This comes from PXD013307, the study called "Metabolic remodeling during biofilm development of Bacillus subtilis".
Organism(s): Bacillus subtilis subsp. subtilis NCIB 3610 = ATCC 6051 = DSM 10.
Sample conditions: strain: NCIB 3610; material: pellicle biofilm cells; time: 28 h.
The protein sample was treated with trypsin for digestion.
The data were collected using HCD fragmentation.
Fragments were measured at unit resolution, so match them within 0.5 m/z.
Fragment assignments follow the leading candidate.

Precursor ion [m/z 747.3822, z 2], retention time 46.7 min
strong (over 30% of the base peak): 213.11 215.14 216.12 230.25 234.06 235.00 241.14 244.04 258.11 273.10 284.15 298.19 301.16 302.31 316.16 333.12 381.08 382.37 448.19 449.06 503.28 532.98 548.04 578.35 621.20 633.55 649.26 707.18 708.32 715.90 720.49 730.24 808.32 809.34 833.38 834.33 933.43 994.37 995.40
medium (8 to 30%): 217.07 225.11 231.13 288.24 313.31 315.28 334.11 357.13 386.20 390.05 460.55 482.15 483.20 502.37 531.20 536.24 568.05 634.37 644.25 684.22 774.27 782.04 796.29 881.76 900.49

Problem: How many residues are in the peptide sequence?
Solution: Number of residues: 12.

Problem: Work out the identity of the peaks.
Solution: 234.06 [y2+ +SK] | 381.08 [y3+ +F] | 482.15 [y4+ +T] | 708.32 [y6+ +LI] | 301.16 [b2+ +NW] | 448.19 [b3+ +F] | 273.10 [a2+]

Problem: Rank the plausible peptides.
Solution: NWFNHSLITFSK (very high, 99%)

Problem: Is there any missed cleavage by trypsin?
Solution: None.